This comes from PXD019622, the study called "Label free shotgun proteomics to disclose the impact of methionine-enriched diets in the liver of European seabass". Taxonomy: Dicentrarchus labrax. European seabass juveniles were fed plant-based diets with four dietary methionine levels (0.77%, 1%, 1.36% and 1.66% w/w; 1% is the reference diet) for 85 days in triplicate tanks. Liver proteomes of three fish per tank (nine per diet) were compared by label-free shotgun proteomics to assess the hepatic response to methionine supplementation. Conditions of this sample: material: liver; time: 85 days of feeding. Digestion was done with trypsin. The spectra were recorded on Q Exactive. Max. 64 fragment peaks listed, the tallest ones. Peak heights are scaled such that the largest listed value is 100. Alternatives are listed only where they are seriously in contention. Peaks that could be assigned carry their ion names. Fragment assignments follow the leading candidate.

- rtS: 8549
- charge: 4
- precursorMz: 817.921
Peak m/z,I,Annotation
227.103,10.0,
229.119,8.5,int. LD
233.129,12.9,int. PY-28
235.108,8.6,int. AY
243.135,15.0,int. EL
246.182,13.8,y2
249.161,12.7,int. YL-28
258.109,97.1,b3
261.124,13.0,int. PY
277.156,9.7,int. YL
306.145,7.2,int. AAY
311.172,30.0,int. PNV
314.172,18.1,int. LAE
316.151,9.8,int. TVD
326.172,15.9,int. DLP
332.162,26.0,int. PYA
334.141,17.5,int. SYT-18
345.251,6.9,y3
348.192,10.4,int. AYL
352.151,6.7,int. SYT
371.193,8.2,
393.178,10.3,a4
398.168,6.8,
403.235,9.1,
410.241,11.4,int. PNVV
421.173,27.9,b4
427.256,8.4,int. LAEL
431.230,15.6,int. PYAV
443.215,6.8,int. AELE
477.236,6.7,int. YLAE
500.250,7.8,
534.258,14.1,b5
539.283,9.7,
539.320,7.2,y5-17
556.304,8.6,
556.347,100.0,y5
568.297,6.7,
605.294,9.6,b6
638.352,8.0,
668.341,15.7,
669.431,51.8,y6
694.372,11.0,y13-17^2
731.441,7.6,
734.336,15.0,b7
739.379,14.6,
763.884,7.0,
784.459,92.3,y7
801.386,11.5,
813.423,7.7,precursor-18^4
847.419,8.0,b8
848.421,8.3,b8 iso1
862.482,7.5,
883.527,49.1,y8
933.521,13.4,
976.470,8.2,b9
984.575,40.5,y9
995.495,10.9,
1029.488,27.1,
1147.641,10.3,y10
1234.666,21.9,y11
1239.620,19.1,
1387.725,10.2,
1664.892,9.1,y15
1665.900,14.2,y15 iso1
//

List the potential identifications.
DAAYLAELETLDNGKPYAVSYTVDLPNVVK
Probability correct: 99%

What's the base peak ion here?
The identity of the m/z 556.347 peak is y5: the last 5 residues (PNVVK), charge 1+.

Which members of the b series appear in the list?
b3, b4, b5, b6, b7, b8 and b9.

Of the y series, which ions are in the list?
y2, y3, y5, y6, y7, y8, y9, y10, y11 and y15.

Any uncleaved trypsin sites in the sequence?
None present.